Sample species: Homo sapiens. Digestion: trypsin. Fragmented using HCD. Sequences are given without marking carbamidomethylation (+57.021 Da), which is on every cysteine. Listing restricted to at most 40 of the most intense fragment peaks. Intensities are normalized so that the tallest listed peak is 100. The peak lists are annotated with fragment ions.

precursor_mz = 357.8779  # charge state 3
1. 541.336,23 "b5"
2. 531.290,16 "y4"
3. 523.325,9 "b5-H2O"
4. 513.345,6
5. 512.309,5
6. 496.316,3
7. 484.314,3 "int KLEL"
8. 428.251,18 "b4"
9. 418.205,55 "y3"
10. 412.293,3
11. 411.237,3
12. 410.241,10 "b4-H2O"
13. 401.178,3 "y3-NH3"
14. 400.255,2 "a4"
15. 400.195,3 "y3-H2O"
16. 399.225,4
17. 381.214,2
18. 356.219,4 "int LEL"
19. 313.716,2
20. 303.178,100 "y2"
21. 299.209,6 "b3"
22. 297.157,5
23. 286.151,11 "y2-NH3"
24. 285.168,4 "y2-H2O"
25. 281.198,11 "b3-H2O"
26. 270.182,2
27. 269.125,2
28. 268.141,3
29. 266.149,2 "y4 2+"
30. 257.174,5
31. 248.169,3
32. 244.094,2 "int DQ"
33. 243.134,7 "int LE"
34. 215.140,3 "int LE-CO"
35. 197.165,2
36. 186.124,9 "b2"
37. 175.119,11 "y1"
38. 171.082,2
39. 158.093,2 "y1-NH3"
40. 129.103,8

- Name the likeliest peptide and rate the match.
  GKLELLDQR
Posterior probability: 99%

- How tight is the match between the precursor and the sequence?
  The calculated m/z comes out at 357.8767, for an error of +3.2 ppm.

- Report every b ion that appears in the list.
  b2, b3, b4 and b5.